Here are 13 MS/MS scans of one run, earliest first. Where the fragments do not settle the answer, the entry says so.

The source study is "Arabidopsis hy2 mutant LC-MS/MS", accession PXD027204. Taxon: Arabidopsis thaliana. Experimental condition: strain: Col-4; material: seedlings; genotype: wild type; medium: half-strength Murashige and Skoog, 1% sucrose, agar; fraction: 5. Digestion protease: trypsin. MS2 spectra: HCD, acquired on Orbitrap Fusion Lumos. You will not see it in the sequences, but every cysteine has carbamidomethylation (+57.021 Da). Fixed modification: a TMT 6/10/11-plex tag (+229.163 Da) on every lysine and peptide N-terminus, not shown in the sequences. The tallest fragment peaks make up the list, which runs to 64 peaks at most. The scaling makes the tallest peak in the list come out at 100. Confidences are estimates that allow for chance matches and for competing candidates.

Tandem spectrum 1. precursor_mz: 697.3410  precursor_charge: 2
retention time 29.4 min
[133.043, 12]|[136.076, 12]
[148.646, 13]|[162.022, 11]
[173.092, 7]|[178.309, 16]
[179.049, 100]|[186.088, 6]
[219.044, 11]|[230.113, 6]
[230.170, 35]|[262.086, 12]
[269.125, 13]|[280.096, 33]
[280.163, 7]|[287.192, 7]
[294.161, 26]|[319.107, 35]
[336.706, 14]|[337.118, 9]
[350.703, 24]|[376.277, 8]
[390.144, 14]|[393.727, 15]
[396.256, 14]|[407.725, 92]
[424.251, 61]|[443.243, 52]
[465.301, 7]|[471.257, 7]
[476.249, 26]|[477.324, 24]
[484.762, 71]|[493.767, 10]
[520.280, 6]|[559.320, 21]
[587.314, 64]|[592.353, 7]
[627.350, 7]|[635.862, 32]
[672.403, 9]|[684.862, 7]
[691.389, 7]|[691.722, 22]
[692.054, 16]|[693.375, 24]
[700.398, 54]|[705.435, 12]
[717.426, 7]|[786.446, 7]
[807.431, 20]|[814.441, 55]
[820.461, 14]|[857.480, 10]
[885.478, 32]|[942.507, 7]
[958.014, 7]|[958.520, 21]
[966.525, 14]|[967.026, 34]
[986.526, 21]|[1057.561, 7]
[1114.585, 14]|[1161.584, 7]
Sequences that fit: {"GHYLNATAGTC": 0.99}
PTMs: only the fixed ones | Cleavages seen: 10 of 10 | Precursor neutral mass: 1392.667 Da
Fragment annotation:
133.043,immonium C(cam)
136.076,immonium Y
173.092,int. AT
179.049,y1
186.088,int. NA
230.113,int. TAG
230.170,whole tag
262.086,y2-H2O
280.096,y2
287.192,b1
319.107,y3-H2O
337.118,y3
390.144,y4-H2O
396.256,a2
407.725,b5^2
424.251,b2
443.243,b6^2
484.762,b7-H2O^2
493.767,b7^2
520.280,b8-H2O^2
559.320,a3
587.314,b3
672.403,a4
700.398,b4
786.446,a5
814.441,b5
857.480,a6
885.478,b6
986.526,b7
1057.561,b8
1114.585,b9

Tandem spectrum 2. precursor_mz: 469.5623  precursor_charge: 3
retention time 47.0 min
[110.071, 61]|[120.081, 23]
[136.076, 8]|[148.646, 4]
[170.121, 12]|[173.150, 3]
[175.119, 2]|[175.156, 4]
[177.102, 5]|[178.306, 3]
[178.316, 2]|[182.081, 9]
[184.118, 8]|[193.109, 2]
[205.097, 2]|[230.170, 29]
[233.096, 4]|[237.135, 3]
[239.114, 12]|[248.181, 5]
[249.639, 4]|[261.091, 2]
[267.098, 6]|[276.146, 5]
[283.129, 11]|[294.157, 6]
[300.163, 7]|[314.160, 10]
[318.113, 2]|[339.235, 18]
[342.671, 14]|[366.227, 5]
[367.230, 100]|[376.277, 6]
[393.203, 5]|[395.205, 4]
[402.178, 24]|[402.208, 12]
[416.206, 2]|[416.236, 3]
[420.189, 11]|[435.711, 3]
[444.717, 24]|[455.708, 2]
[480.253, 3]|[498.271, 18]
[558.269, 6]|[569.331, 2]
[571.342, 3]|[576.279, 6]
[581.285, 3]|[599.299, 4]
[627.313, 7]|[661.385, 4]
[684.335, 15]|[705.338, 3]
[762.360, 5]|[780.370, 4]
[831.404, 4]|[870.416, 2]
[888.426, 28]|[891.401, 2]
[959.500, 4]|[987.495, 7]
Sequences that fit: {"HMEGFGVHTY": 0.99}
PTMs: only the fixed ones | Cleavages seen: 9 of 9 | Precursor neutral mass: 1405.665 Da
Fragment annotation:
110.071,immonium H
120.081,immonium F
136.076,immonium Y
177.102,int. GF-CO
182.081,y1
184.118,b1^2
205.097,int. GF
230.170,whole tag
233.096,int. ME-CO
237.135,int. VH
239.114,int. HT
249.639,b2^2
261.091,int. ME
283.129,y2
294.157,int. GVH
314.160,b3^2
318.113,int. MEG
339.235,a1
342.671,b4^2
367.230,b1
395.205,int. GVHT
402.178,y3-H2O
416.206,b5^2
420.189,y3
435.711,b6-H2O^2
444.717,b6^2
498.271,b2
558.269,y5-H2O
576.279,y5
627.313,b3
684.335,b4
705.338,y6-H2O
762.360,y7-H2O
780.370,y7
831.404,b5
870.416,b6-H2O
888.426,b6
891.401,y8-H2O
959.500,a7
987.495,b7

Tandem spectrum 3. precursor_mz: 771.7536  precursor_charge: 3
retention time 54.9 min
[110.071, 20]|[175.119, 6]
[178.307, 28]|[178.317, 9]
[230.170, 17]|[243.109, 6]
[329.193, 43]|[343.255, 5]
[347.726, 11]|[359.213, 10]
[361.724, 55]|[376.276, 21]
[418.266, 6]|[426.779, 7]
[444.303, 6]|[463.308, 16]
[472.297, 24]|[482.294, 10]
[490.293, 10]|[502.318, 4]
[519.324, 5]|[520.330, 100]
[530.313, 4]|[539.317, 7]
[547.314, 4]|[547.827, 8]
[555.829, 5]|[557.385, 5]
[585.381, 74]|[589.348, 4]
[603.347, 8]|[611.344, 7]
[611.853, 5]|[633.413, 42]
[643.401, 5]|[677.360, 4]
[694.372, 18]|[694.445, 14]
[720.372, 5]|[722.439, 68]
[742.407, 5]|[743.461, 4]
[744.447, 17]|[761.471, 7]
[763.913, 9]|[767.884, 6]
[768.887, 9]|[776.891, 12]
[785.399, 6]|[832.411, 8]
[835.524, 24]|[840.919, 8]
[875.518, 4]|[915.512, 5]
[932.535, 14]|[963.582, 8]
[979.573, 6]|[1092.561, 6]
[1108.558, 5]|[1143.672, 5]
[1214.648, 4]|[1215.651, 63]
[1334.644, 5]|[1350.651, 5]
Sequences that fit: no peptide assigned
Precursor neutral mass: 2312.239 Da

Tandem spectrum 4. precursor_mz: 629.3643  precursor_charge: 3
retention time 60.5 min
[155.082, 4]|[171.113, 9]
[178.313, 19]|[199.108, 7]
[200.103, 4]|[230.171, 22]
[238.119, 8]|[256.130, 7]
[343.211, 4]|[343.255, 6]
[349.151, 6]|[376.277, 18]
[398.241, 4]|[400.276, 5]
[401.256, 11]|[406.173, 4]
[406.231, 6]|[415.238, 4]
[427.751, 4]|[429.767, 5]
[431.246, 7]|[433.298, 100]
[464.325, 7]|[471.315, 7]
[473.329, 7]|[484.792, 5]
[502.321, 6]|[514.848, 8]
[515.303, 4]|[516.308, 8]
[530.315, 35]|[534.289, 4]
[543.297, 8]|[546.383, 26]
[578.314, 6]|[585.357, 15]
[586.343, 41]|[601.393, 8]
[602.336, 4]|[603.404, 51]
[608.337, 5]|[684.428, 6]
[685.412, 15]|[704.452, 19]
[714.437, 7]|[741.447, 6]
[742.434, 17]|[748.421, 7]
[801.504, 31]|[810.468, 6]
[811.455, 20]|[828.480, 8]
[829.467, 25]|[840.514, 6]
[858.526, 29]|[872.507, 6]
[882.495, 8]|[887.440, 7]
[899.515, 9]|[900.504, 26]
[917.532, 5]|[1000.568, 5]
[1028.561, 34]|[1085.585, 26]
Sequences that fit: {"LGAN[Deamidated]VGSAQGPTGLGK": 0.98}
PTMs: deamidation on N4 | Cleavages seen: 15 of 15 | Precursor neutral mass: 1885.071 Da
Fragment annotation:
155.082,int. GP
171.113,int. GL
199.108,int. PT
200.103,int. AQ
230.171,whole tag
238.119,int. GPT-H2O
256.130,int. GPT
343.255,b1
376.277,y1
400.276,b2
401.256,y6^2
429.767,y7^2
433.298,y2
471.315,b3
484.792,y8-H2O^2
546.383,y3
586.343,b4
603.404,y4
685.412,b5
704.452,y5
714.437,a6
742.434,b6
801.504,y6
811.455,b7-H2O
829.467,b7
840.514,y7-H2O
858.526,y7
872.507,a8
882.495,b8-H2O
900.504,b8
1000.568,a9
1028.561,b9
1085.585,b10

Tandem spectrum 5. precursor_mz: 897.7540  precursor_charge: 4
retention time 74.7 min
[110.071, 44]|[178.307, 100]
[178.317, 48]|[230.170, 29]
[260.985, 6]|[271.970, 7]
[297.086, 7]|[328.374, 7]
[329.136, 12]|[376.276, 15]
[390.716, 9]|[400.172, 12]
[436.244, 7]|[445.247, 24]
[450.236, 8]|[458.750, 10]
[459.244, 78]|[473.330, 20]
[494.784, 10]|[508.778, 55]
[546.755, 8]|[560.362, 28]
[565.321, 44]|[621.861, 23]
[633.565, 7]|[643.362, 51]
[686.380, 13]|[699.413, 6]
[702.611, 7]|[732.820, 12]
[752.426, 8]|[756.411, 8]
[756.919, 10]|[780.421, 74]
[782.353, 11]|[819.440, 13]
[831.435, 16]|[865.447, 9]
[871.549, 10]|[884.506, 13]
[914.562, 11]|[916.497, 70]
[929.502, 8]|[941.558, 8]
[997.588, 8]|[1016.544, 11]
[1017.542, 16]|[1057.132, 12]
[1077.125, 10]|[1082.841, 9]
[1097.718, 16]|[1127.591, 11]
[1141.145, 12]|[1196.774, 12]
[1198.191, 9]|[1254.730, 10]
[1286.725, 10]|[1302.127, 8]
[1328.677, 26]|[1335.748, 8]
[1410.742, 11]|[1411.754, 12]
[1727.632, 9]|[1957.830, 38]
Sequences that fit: {"ALNDHHVLLEGTLLKPNM[Oxidation]VTPGSDSPK with an M+1 precursor": 0.90}
PTMs: oxidation on M18 | Cleavages seen: 14 of 26 | Precursor neutral mass: 3586.987 Da (M+1 peak)
Fragment annotation:
110.071,immonium H
230.170,whole tag
376.276,y1
390.716,b5^2
450.236,b6-H2O^2
458.750,y7^2
459.244,b6^2
473.330,y2
508.778,b7^2
560.362,y3
565.321,b8^2
621.861,b9^2
643.362,b4
686.380,b10^2
752.426,a5
756.411,b12-H2O^2
756.919,b12-H2O^2 M+1
780.421,b5
819.440,y6
916.497,y7
1016.544,b7
1017.542,y8
1057.132,b15^2
1410.742,y12-CH4SO
1411.754,b11-NH3

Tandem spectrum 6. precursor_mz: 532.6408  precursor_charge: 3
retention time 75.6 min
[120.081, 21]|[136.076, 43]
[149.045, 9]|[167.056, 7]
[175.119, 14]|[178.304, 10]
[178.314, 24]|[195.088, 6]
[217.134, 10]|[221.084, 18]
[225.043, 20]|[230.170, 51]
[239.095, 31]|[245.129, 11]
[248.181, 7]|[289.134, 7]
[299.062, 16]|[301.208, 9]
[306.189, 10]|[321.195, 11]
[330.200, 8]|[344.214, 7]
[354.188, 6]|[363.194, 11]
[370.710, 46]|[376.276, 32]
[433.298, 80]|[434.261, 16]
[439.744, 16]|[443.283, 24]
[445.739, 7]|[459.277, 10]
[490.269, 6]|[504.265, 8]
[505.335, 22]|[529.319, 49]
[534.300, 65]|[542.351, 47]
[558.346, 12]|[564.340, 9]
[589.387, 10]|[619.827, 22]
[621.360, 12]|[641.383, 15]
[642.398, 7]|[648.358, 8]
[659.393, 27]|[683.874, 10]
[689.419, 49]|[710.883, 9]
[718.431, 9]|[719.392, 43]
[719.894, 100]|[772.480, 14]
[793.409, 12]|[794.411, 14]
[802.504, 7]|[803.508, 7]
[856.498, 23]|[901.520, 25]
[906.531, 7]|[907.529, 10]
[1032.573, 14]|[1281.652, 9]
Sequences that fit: {"NVVFIGDGMGK with an M+1 precursor": 0.90}
PTMs: only the fixed ones | Cleavages seen: 9 of 10 | Precursor neutral mass: 1594.901 Da (M+1 peak)
Fragment annotation:
120.081,immonium F
230.170,whole tag
344.214,b1
376.276,y1
433.298,y2
443.283,b2
542.351,b3
564.340,y3
621.360,y4
689.419,b4
793.409,y6
794.411,y6 M+1
802.504,b5
803.508,b5 M+1

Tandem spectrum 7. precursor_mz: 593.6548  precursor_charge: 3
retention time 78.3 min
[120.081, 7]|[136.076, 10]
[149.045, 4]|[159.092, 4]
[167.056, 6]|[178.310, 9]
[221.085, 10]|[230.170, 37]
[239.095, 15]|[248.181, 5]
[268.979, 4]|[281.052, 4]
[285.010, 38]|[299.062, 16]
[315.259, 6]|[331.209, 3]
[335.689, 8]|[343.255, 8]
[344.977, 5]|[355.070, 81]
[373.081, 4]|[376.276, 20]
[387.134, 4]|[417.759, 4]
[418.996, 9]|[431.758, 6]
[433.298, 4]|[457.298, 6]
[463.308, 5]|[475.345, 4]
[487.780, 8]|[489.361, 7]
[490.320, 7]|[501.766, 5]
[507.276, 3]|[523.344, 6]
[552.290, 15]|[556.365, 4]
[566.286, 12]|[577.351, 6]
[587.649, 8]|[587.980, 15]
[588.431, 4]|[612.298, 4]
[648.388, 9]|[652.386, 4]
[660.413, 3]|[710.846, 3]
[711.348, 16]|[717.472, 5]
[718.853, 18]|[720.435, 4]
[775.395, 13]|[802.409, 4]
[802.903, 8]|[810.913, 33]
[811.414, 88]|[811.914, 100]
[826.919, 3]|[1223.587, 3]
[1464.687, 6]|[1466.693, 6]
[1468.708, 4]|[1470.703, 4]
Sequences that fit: {"INVYFNEASGGK, carrying a sodium ion in place of a proton (+21.982 Da) at an undetermined site": 0.75, "other": 0.25}
Precursor neutral mass: 1777.943 Da
Fragment annotation:
120.081,immonium F
136.076,immonium Y
230.170,whole tag
315.259,a1
343.255,b1
376.276,y1
433.298,y2
457.298,b2
490.320,y3
556.365,b3
577.351,y4
587.649,precursor-H2O^3
587.980,precursor-NH3^3
612.298,y9^2
648.388,y5
718.853,y11^2
1223.587,y9

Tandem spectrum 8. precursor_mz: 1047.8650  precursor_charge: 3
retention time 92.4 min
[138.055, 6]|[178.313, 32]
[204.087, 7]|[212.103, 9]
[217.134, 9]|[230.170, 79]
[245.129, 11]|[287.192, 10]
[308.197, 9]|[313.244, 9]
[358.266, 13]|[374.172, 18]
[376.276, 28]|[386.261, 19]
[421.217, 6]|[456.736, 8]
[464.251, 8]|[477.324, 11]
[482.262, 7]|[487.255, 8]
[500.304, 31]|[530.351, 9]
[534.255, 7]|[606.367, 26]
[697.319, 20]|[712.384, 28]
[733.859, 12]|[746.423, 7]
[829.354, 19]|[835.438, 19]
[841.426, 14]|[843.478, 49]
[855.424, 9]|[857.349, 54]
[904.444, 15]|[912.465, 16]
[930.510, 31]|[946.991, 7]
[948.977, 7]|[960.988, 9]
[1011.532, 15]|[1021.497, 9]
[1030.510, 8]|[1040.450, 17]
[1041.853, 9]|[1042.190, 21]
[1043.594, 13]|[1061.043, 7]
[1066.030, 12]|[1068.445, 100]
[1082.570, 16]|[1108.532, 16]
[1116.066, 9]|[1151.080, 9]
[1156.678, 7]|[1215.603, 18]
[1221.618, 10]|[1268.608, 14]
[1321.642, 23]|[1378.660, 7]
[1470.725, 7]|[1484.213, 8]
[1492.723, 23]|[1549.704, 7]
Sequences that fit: none found
Precursor neutral mass: 3140.573 Da

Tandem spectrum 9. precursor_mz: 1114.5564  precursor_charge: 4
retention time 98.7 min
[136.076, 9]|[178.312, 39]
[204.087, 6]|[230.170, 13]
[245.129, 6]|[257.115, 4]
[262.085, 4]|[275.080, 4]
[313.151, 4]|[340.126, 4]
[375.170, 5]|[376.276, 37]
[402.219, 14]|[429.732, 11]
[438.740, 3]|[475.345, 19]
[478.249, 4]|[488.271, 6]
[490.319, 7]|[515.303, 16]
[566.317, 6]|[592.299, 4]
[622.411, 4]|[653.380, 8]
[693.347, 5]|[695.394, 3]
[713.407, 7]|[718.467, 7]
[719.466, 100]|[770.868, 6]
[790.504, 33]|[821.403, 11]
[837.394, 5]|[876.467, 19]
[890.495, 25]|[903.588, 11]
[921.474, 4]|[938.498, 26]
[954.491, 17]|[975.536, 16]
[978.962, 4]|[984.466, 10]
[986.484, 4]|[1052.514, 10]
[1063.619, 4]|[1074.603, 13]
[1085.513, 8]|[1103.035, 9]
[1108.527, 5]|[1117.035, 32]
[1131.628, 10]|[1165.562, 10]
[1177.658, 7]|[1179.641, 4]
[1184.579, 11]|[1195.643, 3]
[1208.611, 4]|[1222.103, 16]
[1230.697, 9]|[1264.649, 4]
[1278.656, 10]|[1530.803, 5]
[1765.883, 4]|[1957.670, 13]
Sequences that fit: {"GDIPTYVVGVNADAYSHDEPIISN[Deamidated]ASCTTNCLAPFVK": 0.45, "GDIPTYVVGVNADAYSHDEPIISNASCTTNCLAPFVK with an M+1 precursor": 0.40, "GDIPTYVVGVNADAYSHDEPIISNASCTTN[Deamidated]CLAPFVK": 0.05}
Either deamidation, or the instrument picked a heavier isotope.
Precursor neutral mass: 4454.196 Da
Fragment annotation for the first candidate:
136.076,immonium Y
230.170,whole tag
245.129,int. PF
262.085,int. CT
275.080,int. NC
340.126,int. SHD
376.276,y1
402.219,b2
475.345,y2
515.303,b3
622.411,y3
695.394,b5-H2O
713.407,b5
719.466,y4
790.504,y5
876.467,b6
903.588,y6
975.536,b7
986.484,b17-NH3^2
1052.514,b18^2
1063.619,y7
1074.603,b8
1108.527,b19-NH3^2
1117.035,b19^2
1131.628,b9
1165.562,b20^2
1177.658,y8
1222.103,b21^2
1230.697,b10
1278.656,b22^2
1530.803,b13

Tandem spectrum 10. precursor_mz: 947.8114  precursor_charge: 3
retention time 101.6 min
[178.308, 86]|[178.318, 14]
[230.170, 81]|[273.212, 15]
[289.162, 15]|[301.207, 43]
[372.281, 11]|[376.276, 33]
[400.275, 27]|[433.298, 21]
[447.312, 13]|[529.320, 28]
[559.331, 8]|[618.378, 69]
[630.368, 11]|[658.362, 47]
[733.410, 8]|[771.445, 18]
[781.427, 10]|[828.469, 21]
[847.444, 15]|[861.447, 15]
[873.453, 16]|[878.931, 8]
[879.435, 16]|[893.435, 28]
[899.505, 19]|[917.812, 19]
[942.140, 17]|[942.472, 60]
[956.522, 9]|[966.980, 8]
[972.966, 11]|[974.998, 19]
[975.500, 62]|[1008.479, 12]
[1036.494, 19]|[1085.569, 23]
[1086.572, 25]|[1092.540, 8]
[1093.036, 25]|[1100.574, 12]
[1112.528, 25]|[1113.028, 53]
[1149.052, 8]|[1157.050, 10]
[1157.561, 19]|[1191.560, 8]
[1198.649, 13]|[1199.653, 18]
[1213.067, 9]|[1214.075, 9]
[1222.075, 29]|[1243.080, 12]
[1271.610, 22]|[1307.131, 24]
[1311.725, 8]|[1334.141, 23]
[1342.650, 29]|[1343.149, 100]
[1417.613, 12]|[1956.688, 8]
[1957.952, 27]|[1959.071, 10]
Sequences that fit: {"AVEELGAGEILLNCIDCDGQGK, carrying a sodium ion in place of a proton (+21.982 Da) at an undetermined site": 0.90}
Precursor neutral mass: 2840.412 Da
Fragment annotation:
230.170,whole tag
273.212,a1
301.207,b1
372.281,a2
376.276,y1
400.275,b2
433.298,y2
529.320,b3
618.378,y4
630.368,a4
658.362,b4
733.410,y5
771.445,b5
828.469,b6
878.931,y13^2
893.435,y6
899.505,b7
942.140,precursor-NH3^3
956.522,b8
1085.569,b9
1086.572,b9 M+1
1092.540,y18^2
1157.050,y19^2
1157.561,y19^2 M+1
1198.649,b10
1199.653,b10 M+1
1213.067,y20-NH3^2
1311.725,b11
1417.613,y10

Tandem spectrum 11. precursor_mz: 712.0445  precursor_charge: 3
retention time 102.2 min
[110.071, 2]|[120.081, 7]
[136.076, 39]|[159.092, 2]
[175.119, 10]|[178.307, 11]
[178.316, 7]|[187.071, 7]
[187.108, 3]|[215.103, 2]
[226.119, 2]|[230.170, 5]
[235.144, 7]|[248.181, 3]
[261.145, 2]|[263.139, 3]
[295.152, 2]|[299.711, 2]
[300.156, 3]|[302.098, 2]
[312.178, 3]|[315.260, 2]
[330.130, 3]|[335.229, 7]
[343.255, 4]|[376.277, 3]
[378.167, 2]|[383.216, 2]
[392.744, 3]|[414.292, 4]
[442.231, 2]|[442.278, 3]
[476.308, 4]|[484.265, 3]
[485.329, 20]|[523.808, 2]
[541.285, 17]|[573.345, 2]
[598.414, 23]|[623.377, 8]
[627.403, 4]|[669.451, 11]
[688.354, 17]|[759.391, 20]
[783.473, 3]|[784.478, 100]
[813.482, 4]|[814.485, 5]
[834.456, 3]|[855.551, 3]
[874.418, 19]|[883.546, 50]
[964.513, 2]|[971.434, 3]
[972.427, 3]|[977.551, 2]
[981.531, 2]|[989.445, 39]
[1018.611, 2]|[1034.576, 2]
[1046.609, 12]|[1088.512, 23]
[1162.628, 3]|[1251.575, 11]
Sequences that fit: {"LAALADVYVN[Deamidated]DAFGTAHR": 0.99}
PTMs: deamidation on N10 | Cleavages seen: 17 of 17 | Precursor neutral mass: 2133.112 Da
Fragment annotation:
110.071,immonium H
120.081,immonium F
136.076,immonium Y
175.119,y1
187.071,int. AD
187.108,int. DV-CO
215.103,int. DV
230.170,whole tag
235.144,int. VY-CO
263.139,int. VY
295.152,y2-NH3
300.156,int. LAD
302.098,int. N[Deamidated]DA
312.178,y2
315.260,a1
330.130,int. VN[Deamidated]D
343.255,b1
378.167,int. DVY
383.216,y3
414.292,b2
484.265,y4
485.329,b3
541.285,y5
598.414,b4
669.451,b5
688.354,y6
759.391,y7
784.478,b6
855.551,a7
874.418,y8
883.546,b7
971.434,y9-H2O
972.427,y9-NH3
989.445,y9
1018.611,a8
1046.609,b8
1088.512,y10
1251.575,y11

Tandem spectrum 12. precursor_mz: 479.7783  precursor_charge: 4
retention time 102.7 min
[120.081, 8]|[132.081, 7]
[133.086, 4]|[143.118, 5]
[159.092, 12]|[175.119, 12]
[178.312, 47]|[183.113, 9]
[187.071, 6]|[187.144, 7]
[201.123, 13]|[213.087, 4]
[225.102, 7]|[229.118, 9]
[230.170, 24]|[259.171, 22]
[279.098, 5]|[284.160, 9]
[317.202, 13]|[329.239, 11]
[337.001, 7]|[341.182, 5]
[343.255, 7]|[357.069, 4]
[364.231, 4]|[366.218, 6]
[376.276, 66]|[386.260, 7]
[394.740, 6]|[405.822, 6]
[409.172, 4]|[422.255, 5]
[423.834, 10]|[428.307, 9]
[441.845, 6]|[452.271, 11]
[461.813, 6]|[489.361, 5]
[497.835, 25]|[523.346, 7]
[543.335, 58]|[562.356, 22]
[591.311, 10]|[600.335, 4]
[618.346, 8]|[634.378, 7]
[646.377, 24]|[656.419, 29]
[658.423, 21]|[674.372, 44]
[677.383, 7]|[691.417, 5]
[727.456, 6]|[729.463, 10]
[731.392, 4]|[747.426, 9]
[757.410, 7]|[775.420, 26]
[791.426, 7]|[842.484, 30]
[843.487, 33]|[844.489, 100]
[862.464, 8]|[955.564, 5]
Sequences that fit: {"VVDLADIVANN[Deamidated]WK": 0.90, "VVDLADIVAN[Deamidated]NWK": 0.10}
Same sequence; the site is what is uncertain.
PTMs: deamidation on N11 | Cleavages seen: 12 of 12 | Precursor neutral mass: 1915.084 Da
Fragment annotation for the first candidate:
159.092,immonium W
230.170,whole tag
329.239,b1
376.276,y1
428.307,b2
543.335,b3
562.356,y2
656.419,b4
677.383,y3
727.456,b5
791.426,y4
842.484,b6
862.464,y5
955.564,b7

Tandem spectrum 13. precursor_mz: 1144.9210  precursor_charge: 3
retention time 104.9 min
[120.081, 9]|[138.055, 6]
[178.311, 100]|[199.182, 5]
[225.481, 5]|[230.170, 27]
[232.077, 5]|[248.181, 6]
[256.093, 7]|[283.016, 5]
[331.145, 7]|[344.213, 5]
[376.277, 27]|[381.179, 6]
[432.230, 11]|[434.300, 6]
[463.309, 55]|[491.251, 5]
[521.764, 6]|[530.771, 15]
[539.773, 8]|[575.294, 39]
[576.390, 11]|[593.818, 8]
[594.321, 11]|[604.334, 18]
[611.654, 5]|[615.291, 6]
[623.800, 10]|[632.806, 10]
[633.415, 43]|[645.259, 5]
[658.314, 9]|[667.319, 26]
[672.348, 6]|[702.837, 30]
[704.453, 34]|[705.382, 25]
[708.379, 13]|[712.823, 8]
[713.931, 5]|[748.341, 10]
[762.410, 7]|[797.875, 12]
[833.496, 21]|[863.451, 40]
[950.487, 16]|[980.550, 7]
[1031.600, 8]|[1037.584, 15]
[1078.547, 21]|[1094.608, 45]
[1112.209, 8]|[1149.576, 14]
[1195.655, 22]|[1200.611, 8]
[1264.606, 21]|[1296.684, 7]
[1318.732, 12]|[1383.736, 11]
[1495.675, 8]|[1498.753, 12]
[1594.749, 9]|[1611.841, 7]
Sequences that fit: {"NM[Oxidation]ITGTSQADCAVLIIDSTTGGFEAGISK with an M+1 precursor": 0.99}
PTMs: oxidation on M2 | Cleavages seen: 24 of 28 | Precursor neutral mass: 3431.741 Da (M+1 peak)
Fragment annotation:
120.081,immonium F
230.170,whole tag
232.077,int. CA
331.145,int. CAV
344.213,b1
376.277,y1
463.309,y2
491.251,b2
576.390,y3
604.334,b3
633.415,y4
704.453,y5
705.382,b4
762.410,b5
833.496,y6
863.451,b6
950.487,b7
1037.584,y8
1078.547,b8
1094.608,y9
1149.576,b9
1195.655,y10
1200.611,b10-CH4SO
1264.606,b10
1383.736,y12
1495.675,b12
1498.753,y13
1594.749,b13
1611.841,y14